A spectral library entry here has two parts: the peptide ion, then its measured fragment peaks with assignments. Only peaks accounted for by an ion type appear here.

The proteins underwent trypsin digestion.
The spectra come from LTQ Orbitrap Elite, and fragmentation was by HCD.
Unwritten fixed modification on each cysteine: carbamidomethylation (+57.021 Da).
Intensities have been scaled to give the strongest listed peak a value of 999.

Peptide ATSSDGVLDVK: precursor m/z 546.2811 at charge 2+
129.103  155 [y1-H2O]
130.086  109 [y1-NH3]
145.097  582 [a2]
147.113  211 [y1]
155.082  185 [b2-H2O]
173.092  493 [b2]
175.071  88 [internal-SS]
242.115  214 [b3-H2O]
246.182  480 [y2]
272.125  74 [internal-DGV]
361.209  202 [y3]
385.208  83 [internal-DGVL]
474.289  297 [y4]
537.281  77 [precursor-H2O++]
630.385  393 [y6]
745.406  449 [y7]
832.437  572 [y8]
919.474  999 [y9]
Estimated probability: 99%

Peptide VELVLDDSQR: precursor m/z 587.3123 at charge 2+
175.119  594 [y1]
201.124  928 [a2]
229.119  944 [b2]
342.202  418 [b3]
390.213  180 [y3]
473.260  395 [y8++]
505.240  188 [y4]
620.262  327 [y5]
733.351  999 [y6]
832.419  533 [y7]
945.502  961 [y8]
Estimated probability: 99%

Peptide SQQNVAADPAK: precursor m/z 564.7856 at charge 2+
129.102  999 [y1-H2O]
147.114  267 [y1]
199.072  157 [b2-NH3]
216.098  695 [b2]
315.204  772 [y3]
344.160  145 [b3]
430.233  135 [y4]
555.789  175 [precursor-H2O++]
572.305  748 [y6]
671.380  306 [y7]
785.421  384 [y8]
896.449  276 [y9-NH3]
913.470  462 [y9]
Estimated probability: 99%

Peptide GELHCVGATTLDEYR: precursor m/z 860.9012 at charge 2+
158.092  184 [y1-NH3]
175.119  936 [y1]
338.183  165 [y2]
409.218  233 [a4]
437.217  388 [b4]
459.209  261 [internal-TLDE]
467.221  215 [y3]
569.252  137 [a5]
597.249  255 [b5]
696.313  268 [b6]
711.329  502 [y12++]
753.341  176 [b7]
767.871  190 [y13++]
796.391  209 [y6]
897.444  160 [y7]
968.468  164 [y8]
1025.492  983 [y9]
1124.560  654 [y10]
1284.587  999 [y11]
Estimated probability: 99%

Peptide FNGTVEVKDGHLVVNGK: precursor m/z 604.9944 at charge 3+
120.081  999 [immonium F]
129.103  257 [y1-H2O]
147.113  101 [y1]
204.134  78 [y2]
262.119  197 [b2]
318.183  82 [y3]
412.242  77 [y8++]
417.247  134 [y4]
516.317  114 [y5]
533.809  111 [y10++]
583.336  114 [y11++]
583.840  129 [y11++ iso1]
599.314  146 [precursor-NH3+++]
629.398  81 [y6]
647.861  119 [y12++]
697.396  256 [y13++]
767.913  83 [y15-NH3++]
776.429  330 [y15++]
824.943  77 [y16-NH3++]
833.449  148 [y16++]
938.507  129 [y9]
1066.608  100 [y10]
Estimated probability: 99%